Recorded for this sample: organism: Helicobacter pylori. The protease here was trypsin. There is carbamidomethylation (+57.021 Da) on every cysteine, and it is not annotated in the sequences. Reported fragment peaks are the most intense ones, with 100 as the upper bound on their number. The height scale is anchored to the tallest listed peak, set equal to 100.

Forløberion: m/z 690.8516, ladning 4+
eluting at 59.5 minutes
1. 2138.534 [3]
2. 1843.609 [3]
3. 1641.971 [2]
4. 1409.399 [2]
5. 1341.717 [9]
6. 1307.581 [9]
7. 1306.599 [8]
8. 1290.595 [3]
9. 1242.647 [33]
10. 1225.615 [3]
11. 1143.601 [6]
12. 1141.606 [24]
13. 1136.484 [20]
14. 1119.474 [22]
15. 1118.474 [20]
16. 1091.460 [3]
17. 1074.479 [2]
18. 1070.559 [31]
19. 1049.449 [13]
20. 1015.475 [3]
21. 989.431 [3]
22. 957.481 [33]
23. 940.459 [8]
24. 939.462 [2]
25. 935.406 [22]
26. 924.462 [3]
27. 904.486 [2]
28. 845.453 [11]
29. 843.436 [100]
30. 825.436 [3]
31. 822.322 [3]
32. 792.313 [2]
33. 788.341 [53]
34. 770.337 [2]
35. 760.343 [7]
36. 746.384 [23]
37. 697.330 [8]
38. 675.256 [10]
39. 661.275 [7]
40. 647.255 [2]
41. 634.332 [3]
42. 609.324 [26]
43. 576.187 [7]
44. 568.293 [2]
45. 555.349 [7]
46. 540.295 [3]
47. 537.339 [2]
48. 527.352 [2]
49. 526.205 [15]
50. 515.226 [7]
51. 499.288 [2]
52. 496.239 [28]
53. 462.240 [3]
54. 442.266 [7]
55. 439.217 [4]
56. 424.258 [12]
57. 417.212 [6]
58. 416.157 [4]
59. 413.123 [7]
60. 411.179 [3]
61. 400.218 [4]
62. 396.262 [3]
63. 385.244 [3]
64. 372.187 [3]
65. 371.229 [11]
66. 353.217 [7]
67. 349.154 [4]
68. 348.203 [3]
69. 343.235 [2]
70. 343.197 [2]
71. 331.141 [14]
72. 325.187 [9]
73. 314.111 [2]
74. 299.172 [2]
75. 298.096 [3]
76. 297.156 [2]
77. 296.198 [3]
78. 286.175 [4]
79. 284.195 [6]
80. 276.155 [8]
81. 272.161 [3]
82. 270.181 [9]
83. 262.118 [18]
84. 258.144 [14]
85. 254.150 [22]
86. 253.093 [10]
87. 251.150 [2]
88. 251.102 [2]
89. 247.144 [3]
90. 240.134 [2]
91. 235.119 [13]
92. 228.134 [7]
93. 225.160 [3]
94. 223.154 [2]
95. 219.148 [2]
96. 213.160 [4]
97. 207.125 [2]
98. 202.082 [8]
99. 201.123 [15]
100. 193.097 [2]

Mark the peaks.
276.155 -> y2 +EK; 439.217 -> y3 +Y; 496.239 -> y4 +G; 609.324 -> y5 +I; 746.384 -> y6 +H; 843.436 -> y7 +P; 957.481 -> y8 +N; 1070.559 -> y9 +L; 1141.606 -> y10 +A; 1242.647 -> y11 +T; 1341.717 -> y12 +V; 411.179 -> b3 +ICH; 526.205 -> b4 +D; 788.341 -> b6 +YV; 935.406 -> b7 +F; 1049.449 -> b8 +N; 1136.484 -> b9 +S; 1306.599 -> b11 +IG; 258.144 -> y2-H2O; 939.462 -> y8-H2O; 940.459 -> y8-NH3; 1225.615 -> y11-NH3; 904.486 -> y17-H2O(2+); 770.337 -> b6-H2O; 1118.474 -> b9-H2O; 760.343 -> a6; 201.123 -> int(SI); 202.082 -> int(NS); 207.125 -> int(PH-CO); 213.160 -> int(IV); 219.148 -> int(VF-CO); 223.154 -> int(HI-CO); 228.134 -> int(LN); 235.119 -> int(PH); 247.144 -> int(VF); 251.150 -> int(HI); 253.093 -> int(HD); 254.150 -> int(VTA-H2O); 262.118 -> int(FN); 270.181 -> int(GIV); 272.161 -> int(VTA); 284.195 -> int(IGI); 286.175 -> int(TAL); 298.096 -> int(CH); 299.172 -> int(ALN); 325.187 -> int(LNP); 331.141 -> int(FNS-H2O); 348.203 -> int(PHI); 349.154 -> int(FNS); 371.229 -> int(SIGI); 372.187 -> int(NSIG); 385.244 -> int(IVTA); 400.218 -> int(TALN); 413.123 -> int(CHD); 416.157 -> int(HDY); 462.240 -> int(FNSI); 515.226 -> int(HDYV); 568.293 -> int(PHIGY); 576.187 -> int(CHDY); 697.330 -> int(PHIGYE); 1119.474 -> b9-H2O 13C; 1307.581 -> b11 13C

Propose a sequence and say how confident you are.
* ICHDYVFNSIGIVTALNPHIGYEK - 99%